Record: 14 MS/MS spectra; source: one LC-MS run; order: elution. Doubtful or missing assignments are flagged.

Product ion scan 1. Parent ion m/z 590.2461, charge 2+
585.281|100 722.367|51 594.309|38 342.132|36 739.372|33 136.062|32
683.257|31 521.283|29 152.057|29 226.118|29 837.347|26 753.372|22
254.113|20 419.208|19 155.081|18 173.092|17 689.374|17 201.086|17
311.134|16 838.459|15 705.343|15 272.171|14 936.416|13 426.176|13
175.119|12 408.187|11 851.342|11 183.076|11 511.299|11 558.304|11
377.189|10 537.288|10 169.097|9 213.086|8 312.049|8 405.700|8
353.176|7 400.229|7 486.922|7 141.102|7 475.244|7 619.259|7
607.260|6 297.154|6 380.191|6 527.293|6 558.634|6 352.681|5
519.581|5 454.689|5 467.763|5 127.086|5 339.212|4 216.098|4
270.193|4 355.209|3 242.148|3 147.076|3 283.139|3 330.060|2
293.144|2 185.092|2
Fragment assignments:
175.119,y(1) +R
419.208,y(3) +PM[Oxidation]
683.257,y(5) +PS[Phospho]
342.132,y(5)^2
851.342,y(7) +PA
426.176,y(7)^2
454.689,y(8)^2 +G
201.086,b(2) +EA
355.209,y(3)-CH4SO
585.281,y(5)-H3PO4
619.259,y(5)-CH4SO
293.144,y(5)-H3PO4^2
753.372,y(7)-H3PO4
377.189,y(7)-H3PO4^2
405.700,y(8)-H3PO4^2
183.076,b(2)-H2O
254.113,b(3)-H2O
311.134,b(4)-H2O
408.187,b(5)-H2O
173.092,a(2)
127.086,GP-CO internal
141.102,PA-CO internal
155.081,GP internal
169.097,PA internal
226.118,AGP internal
297.154,AAGP internal
Candidate peptides:
1. EAAGPAPS[Phospho]PM[Oxidation]R	99%
Mass error: -1.3 ppm; Share of listed intensity explained: 49%; Bonds covered: 6 of 10

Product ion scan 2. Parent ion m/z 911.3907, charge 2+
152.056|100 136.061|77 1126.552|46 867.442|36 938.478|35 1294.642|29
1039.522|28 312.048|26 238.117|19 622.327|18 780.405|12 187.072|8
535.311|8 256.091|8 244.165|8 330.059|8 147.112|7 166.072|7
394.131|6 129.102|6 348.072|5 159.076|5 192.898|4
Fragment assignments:
147.112,y(1) +K
535.311,y(5)
780.405,y(8) +SAS
867.442,y(9) +S
938.478,y(10) +A
1039.522,y(11) +T
1126.552,y(12) +S
1294.642,y(14) +PA
187.072,b(2) +DA
129.102,y(1)-H2O
256.091,b(3)-H2O
159.076,a(2)
Candidate peptides:
1. DASSS[Phospho]PASTASSASSTSLK	55%
2. DAS[Phospho]SSPASTASSASSTSLK	30%
3. DASS[Phospho]SPASTASSASSTSLK	10%

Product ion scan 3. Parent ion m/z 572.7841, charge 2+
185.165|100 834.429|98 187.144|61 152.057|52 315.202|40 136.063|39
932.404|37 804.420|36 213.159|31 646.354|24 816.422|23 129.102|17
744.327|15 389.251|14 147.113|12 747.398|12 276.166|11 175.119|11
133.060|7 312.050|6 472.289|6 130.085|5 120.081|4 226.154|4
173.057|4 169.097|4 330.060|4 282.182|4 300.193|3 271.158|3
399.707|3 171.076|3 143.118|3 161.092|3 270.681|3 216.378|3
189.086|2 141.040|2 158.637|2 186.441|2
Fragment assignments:
175.119,y(1) +R
276.166,y(2) +T
389.251,y(3) +L
744.327,y(6) +SST[Phospho]
932.404,y(8) +ST
213.159,b(2) +VL
300.193,b(3) +S
472.289,y(4)-H3PO4
646.354,y(6)-H3PO4
747.398,y(7)-H3PO4
834.429,y(8)-H3PO4
282.182,b(3)-H2O
185.165,a(2)
161.092,ST-CO internal
171.076,ST-H2O internal
189.086,ST internal
Candidate peptides:
1. VLSTSST[Phospho]LTR	60%
2. VLSTS[Phospho]STLTR	25%
3. VLSTSS[Phospho]TLTR	10%

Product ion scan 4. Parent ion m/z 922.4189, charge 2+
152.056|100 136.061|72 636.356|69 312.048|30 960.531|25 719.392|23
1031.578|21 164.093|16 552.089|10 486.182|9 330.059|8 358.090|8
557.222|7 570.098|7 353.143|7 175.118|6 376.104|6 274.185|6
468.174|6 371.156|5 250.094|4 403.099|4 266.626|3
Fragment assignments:
175.118,y(1) +R
274.185,y(2) +V
636.356,y(5) +PQH
371.156,b(4)
486.182,b(5) +D
557.222,b(6) +A
719.392,y(6)-H3PO4
960.531,y(9)-H3PO4
1031.578,y(10)-H3PO4
353.143,b(4)-H2O
468.174,b(5)-H2O
Candidate peptides:
1. [Gln->pyro-Glu]-QASTDAGTAGALT[Phospho]PQHVR	99%
Mass error: -1.6 ppm; Share of listed intensity explained: 41%; Bonds covered: 6 of 17

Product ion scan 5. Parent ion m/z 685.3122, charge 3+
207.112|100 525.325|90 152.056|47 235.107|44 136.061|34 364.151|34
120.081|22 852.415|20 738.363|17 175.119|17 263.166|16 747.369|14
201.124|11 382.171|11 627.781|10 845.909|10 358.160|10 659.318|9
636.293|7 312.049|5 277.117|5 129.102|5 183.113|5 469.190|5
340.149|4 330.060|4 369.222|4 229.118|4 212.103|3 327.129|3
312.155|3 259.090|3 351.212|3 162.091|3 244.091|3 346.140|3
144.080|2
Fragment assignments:
175.119,y(1) +R
525.325,y(4) +PPR
263.166,y(4)^2
235.107,b(2) +SF
364.151,b(3) +E
747.369,y(13)-H3PO4^2
346.140,b(3)-H2O
207.112,a(2)
201.124,EV-CO internal
212.103,PN internal
229.118,EV internal
259.090,EE internal
277.117,FE internal
340.149,EVE-H2O internal
351.212,PPR internal
358.160,EVE internal
120.081,F immonium
Candidate peptides:
1. SFEVEEVETPNST[Phospho]PPRR	50%
2. SFEVEEVET[Phospho]PNSTPPRR	20%
3. SFEVEEVETPNS[Phospho]TPPRR	20%

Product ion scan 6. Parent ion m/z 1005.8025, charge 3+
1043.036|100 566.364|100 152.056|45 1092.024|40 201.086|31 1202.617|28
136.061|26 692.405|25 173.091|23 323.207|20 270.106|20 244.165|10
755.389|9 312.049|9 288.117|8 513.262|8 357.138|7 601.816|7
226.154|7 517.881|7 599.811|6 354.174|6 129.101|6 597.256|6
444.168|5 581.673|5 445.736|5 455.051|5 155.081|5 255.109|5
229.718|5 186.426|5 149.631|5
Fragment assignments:
244.165,y(2) +PK
566.364,y(5) +PPK
1092.024,y(22)^2
201.086,b(2) +AE
288.117,b(3) +S
129.101,y(1)-H2O
226.154,y(2)-H2O
692.405,y(7)-H3PO4
1202.617,y(13)-H3PO4
601.816,y(13)-H3PO4^2
1043.036,y(22)-H3PO4^2
270.106,b(3)-H2O
357.138,b(4)-H2O
444.168,b(5)-H2O
173.091,a(2)
155.081,GP internal
323.207,PPK internal
513.262,PSSAGI internal
Candidate peptides:
1. AESSSGGGTVPSSAGILEQGPSPGDGS[Phospho]PPKPK	55%
2. another sequence or form	45%

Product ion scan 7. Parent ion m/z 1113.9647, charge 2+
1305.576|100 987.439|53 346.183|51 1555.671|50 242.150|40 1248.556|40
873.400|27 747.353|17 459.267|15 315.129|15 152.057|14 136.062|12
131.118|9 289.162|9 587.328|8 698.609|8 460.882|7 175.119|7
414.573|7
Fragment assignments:
175.119,y(1) +R
289.162,y(3) +GG
346.183,y(4) +G
459.267,y(5) +L
587.328,y(6) +Q
747.353,y(7) +C[Carbamidomethyl]
242.150,b(2) +LQ
873.400,y(9)-H3PO4
987.439,y(11)-H3PO4
1248.556,y(14)-H3PO4
1305.576,y(15)-H3PO4
1555.671,y(17)-H3PO4
Candidate peptides:
1. LQSSSASYGGGFGGGS[Phospho]C[Carbamidomethyl]QLGGGR	99%
Mass error: -0.6 ppm; Share of listed intensity explained: 85%; Bonds covered: 7 of 22

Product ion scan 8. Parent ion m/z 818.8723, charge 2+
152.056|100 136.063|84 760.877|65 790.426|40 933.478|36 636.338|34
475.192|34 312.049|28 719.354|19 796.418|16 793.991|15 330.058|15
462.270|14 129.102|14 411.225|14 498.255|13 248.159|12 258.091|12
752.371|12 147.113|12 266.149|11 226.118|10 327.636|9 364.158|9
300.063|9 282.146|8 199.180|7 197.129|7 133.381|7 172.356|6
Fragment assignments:
147.113,y(1) +K
248.159,y(2) +T
411.225,y(3) +Y
498.255,y(4) +S
796.418,y(7) +NLA
933.478,y(8) +H
636.338,y(11)^2 +PQL
129.102,y(1)-H2O
Candidate peptides:
1. [Gln->pyro-Glu]-QSS[Phospho]PQLHNLASYTK	70%
2. [Gln->pyro-Glu]-QS[Phospho]SPQLHNLASYTK	30%

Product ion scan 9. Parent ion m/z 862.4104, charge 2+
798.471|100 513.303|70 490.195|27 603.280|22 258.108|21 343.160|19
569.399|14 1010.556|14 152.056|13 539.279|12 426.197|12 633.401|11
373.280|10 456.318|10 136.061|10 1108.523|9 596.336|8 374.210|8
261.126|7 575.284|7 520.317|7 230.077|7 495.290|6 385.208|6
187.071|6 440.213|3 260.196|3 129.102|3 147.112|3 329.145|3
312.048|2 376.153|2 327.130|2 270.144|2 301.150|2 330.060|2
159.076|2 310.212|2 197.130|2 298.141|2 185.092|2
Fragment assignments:
147.112,y(1) +K
513.303,y(5)
1108.523,y(10)
187.071,b(2) +AD
258.108,b(3) +A
329.145,b(4) +A
129.102,y(1)-H2O
495.290,y(5)-H2O
596.336,y(6)-H3PO4
1010.556,y(10)-H3PO4
159.076,a(2)
301.150,a(4)
270.144,PTA internal
Candidate peptides:
1. ADAASSLTVDVT[Phospho]PPTAK	80%
2. ADAASSLT[Phospho]VDVTPPTAK	5%

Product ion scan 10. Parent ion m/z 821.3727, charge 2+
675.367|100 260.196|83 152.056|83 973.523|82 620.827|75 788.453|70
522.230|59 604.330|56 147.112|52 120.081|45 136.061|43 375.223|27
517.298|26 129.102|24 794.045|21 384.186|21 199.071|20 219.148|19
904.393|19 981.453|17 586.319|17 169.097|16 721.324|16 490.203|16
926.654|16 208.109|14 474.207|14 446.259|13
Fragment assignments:
147.112,y(1) +K
260.196,y(2) +I
375.223,y(3) +D
446.259,y(4) +A
517.298,y(5) +A
604.330,y(6) +S
675.367,y(7) +A
788.453,y(8) +I
973.523,y(10) +GQ
586.319,y(12)^2 +PT
129.102,y(1)-H2O
620.827,y(13)-H3PO4^2
199.071,b(2)-H2O
384.186,PTGQ internal
Candidate peptides:
1. [Acetyl]-SSSS[Phospho]PTGQIASAADIK	85%
2. another sequence or form	15%
Mass error: +0.8 ppm; Share of listed intensity explained: 63%; Bonds covered: 10 of 15

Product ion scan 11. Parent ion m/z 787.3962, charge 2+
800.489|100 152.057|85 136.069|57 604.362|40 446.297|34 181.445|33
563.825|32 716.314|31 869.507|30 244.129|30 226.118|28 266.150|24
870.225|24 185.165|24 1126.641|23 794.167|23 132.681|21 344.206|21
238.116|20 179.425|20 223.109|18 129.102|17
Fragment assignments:
446.297,y(4)
604.362,y(6) +SA
800.489,y(8) +PV
129.102,y(1)-H2O
869.507,y(9)-H3PO4
1126.641,y(12)-H3PO4
563.825,y(12)-H3PO4^2
223.109,a(2)
226.118,SVG-H2O internal
244.129,SVG internal
Candidate peptides:
1. YSVGSLS[Phospho]PVSASVLK	85%
2. YSVGS[Phospho]LSPVSASVLK	5%
Mass error: -1.4 ppm; Share of listed intensity explained: 48%; Bonds covered: 3 of 14

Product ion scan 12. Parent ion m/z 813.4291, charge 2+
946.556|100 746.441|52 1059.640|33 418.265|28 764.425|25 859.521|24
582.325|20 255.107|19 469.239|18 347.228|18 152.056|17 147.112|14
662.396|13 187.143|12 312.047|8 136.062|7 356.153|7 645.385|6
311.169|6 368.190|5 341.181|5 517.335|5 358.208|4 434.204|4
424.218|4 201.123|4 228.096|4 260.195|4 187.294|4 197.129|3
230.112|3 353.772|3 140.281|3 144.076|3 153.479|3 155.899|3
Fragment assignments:
147.112,y(1) +K
260.195,y(2) +I
347.228,y(3) +S
418.265,y(4) +A
517.335,y(5) +V
645.385,y(6) +Q
746.441,y(7) +T
859.521,y(8) +I
946.556,y(9) +S
1059.640,y(10) +L
197.129,b(2)-H3PO4
341.181,b(4)-H3PO4
469.239,b(5)-H3PO4
582.325,b(6)-H3PO4
201.123,LS internal
230.112,TQ internal
Candidate peptides:
1. LT[Phospho]GSQLSITQVASIK	55%
2. LTGS[Phospho]QLSITQVASIK	40%

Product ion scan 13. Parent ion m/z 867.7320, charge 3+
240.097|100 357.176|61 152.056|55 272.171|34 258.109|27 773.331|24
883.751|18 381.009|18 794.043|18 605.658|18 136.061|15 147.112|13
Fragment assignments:
272.171,y(2) +PR
773.331,y(6)
258.109,b(2) +[Acetyl]-SQ
357.176,b(3) +V
240.097,b(2)-H2O
Candidate peptides:
1. [Acetyl]-SQVMSS[Phospho]PLLAGGHAVSLAPC[Carbamidomethyl]DEPR	30%
2. [Acetyl]-SQVMSSPLLAGGHAVS[Phospho]LAPC[Carbamidomethyl]DEPR	25%
3. [Acetyl]-SQVMS[Phospho]SPLLAGGHAVSLAPC[Carbamidomethyl]DEPR	5%
4. another sequence or form	40%

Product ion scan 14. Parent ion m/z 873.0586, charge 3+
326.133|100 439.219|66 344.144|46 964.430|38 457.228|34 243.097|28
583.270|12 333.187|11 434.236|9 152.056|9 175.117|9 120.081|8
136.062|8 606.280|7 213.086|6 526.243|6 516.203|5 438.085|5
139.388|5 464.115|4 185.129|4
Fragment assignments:
175.117,y(1) +R
333.187,y(3) +GT
434.236,y(4) +T
243.097,b(2) +[Acetyl]-AE
344.144,b(3) +T
457.228,b(4) +L
964.430,y(10)-H3PO4
326.133,b(3)-H2O
439.219,b(4)-H2O
583.270,b(6)-H2O
185.129,AL internal
Candidate peptides:
1. [Acetyl]-AETLSGLGDSGAAGAAALSSAS[Phospho]SETGTR	30%
2. [Acetyl]-AETLSGLGDSGAAGAAALSSASS[Phospho]ETGTR	30%
3. [Acetyl]-AETLSGLGDSGAAGAAALSS[Phospho]ASSETGTR	20%
4. [Acetyl]-AETLSGLGDSGAAGAAALS[Phospho]SASSETGTR	5%
5. another sequence or form	15%

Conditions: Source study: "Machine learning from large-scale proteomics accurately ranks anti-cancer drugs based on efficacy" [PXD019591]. Taxonomy: Homo sapiens. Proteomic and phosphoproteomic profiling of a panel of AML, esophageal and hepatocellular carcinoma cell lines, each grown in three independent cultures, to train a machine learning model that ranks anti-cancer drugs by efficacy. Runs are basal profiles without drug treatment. Conditions of this sample: material: cancer cell line. Enzyme used for proteolysis: trypsin. MS used: Q Exactive Plus.